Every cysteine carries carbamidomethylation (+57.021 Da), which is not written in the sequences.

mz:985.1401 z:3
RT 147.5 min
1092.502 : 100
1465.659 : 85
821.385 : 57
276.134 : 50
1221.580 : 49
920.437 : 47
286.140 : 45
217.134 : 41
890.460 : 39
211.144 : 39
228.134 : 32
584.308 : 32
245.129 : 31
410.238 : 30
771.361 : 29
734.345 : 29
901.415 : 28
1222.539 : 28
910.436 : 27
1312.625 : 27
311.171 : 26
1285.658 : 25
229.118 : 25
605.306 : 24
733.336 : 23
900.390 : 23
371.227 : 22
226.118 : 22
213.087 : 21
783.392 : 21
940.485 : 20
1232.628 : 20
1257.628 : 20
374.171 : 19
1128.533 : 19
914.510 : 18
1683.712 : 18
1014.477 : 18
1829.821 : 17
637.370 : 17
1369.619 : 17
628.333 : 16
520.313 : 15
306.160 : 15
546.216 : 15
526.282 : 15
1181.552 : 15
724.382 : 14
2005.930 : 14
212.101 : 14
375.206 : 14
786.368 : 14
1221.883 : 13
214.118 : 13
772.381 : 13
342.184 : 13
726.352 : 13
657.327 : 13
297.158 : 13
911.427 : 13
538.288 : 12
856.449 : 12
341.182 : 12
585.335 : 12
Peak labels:
| m/z | ion |
|---|---|
| 306.160 | y(2) |
| 605.306 | y(5) |
| 734.345 | y(6) |
| 821.385 | y(7) |
| 920.437 | y(8) |
| 1092.502 | y(10) |
| 1465.659 | y(13) |
| 733.336 | y(13)^2 |
| 228.134 | b(3) |
| 538.288 | b(6) |
| 637.370 | b(7) |
| 311.171 | PVN internal |
| 374.171 | PFE internal |
| 410.238 | VPVN internal |
| 546.216 | PFEGD internal |
Best match: AGVPVNVSLSTVFGCPFEGDVSEAEVMR [high]
Formula: C128H201N33O43S2
Explained intensity: 33%
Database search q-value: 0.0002
Protein: Hydroxymethylglutaryl-CoA lyase (Rmet_2124, Q1LLH3)
Species: Cupriavidus metallidurans
Precursor neutral mass: 2952.398 Da
Residues whose order the peaks leave open: A1-V3, P4-N6, S8-C15, P16-E18, G19-D20, A24-V26, M27-R28

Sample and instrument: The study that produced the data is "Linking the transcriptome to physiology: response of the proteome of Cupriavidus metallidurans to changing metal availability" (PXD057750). Sample: Cupriavidus metallidurans CH34. Recorded for this sample: medium: Tris-buffered mineral salt medium with sodium gluconate. Proteolysis: trypsin. Which instrument and fragmentation? Orbitrap Exploris 480 and HCD.